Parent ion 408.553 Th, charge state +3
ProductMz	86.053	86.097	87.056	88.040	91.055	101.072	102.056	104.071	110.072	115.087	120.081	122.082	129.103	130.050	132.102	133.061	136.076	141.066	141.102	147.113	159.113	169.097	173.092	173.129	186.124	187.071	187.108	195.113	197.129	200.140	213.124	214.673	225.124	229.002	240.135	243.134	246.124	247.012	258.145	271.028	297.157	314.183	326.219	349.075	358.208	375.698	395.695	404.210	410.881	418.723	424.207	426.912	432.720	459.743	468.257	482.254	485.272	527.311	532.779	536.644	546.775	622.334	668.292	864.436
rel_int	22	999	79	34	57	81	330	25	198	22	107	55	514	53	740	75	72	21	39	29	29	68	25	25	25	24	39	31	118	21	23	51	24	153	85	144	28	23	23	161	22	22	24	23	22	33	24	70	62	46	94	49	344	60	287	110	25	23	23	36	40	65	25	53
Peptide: KEQVHQGGVEL
Assignment confidence: 99%
PTMs: none
Theoretical neutral mass: 1222.6306 Da
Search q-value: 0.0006
Source protein: Kinetochore protein Spc24 (SPC24, Q8NBT2)
Taxon: Homo sapiens
Observed mass: 1222.637 Da
Peaks accounted for: 132.102 -> y1, 258.145 -> b2, 485.272 -> b4, 622.334 -> b5, 375.698 -> b6++, 404.210 -> b7++, 864.436 -> b8, 432.720 -> b8++, 482.254 -> b9++, 546.775 -> b10++, 243.134 -> y2-H2O, 240.135 -> b2-H2O, 395.695 -> b7-NH3++, 424.207 -> b8-NH3++, 358.208 -> a3, 86.097 -> immonium L/I, 101.072 -> immonium Q, 102.056 -> immonium E, 110.072 -> immonium H

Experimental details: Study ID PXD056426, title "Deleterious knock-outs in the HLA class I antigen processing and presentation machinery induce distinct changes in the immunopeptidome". The material is from Homo sapiens. The sample: strain: HAP1; material: cultured cells; extract: HLA class I immunopeptides (W6/32 immunoprecipitation). Note that the peptides were measured with no protease digestion. Fragmentation was carried out by HCD, with Q Exactive HF as the instrument.